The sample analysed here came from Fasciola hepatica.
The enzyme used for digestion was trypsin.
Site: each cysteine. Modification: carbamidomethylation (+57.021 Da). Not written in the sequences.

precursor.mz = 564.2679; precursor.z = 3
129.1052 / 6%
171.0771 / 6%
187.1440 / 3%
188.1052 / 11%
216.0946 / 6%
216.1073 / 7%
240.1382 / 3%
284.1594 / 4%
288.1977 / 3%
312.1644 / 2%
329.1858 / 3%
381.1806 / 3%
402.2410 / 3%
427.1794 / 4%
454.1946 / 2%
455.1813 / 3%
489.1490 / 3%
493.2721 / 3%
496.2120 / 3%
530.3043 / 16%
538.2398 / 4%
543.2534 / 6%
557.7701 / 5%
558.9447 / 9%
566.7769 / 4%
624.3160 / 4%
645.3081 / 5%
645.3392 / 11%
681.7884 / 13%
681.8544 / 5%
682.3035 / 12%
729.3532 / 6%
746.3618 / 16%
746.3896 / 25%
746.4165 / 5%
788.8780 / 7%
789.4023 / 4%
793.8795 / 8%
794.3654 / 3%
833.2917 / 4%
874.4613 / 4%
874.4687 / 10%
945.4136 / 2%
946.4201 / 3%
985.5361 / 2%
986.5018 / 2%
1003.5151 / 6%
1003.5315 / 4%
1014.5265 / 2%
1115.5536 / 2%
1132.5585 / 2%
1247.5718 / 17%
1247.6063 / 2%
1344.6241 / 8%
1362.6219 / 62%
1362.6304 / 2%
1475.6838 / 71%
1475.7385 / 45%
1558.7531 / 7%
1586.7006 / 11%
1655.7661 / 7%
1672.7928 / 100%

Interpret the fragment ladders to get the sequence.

The 3+ precursor at m/z 564.2679 corresponds to a neutral mass of 1689.782 Da.

y series from the C-terminal end, starting value H2O + H+ (19.018):
y2 288.1977: +269.1799 = perhaps L/I + R (order unknown)
y3 402.2410: +114.0433 = N
y4 530.3043: +128.0633 = Q
y5 645.3392: +115.0349 = D
y6 746.3896: +101.0504 = T
y7 874.4687: +128.0791 = K
y8 1003.5151: +129.0464 = E
y9 1132.5585: +129.0434 = E
y10 1247.5718: +115.0133 = D
y12 1475.6838: +228.1120 = perhaps D + L/I, or E + V, or M + P (order unknown)
Step from the final y ion to the whole peptide (MH+): 215.11 = perhaps N + T, or Q + S (order unknown)

b ladder, starting at 1.007 for a proton, read from the N-terminus:
b2 216.0946: +215.0873 = perhaps N + T, or Q + S (order unknown)
b3 329.1858: +113.0912 = L/I
b(n) 945.4136: +616.2278 = a gap of unknown composition

Between the cleavages of b 329.1858 and y 1247.5718, by the precursor mass: 115.04 = D

The steps fix [gap 215.0873]LDDEEKTDQN[gap 269.1799], where a mass stands for residues that they leave open. Mass does not tell L from I, so L stands for either.

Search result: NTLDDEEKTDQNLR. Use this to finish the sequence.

215.0873 Da is NT, whose residues add up to 215.091.
269.1799 Da is LR, whose residues add up to 269.185.
Calculated mass 1689.781 Da; observed 1689.782 Da.

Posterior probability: 0.99
Assigned peaks: a2 (188.1052) | b2 (216.0946) | y2 (288.1977) | b3 (329.1858) | y3 (402.2410) | b4-NH3 (427.1794) | internal DDEE (489.1490) | y4 (530.3043) | y9-H2O++ (557.7701) | y9++ (566.7769) | y5 (645.3392) | y6-NH3 (729.3532) | y6 (746.3896) | y13++ (788.8780) | y7 (874.4687) | b8 (945.4136) | y8-NH3 (986.5018) | y8 (1003.5151) | y9-NH3 (1115.5536) | y9 (1132.5585) | y10 (1247.5718) | y11-H2O (1344.6241) | y11 (1362.6219) | y12 (1475.6838) | y13-H2O (1558.7531)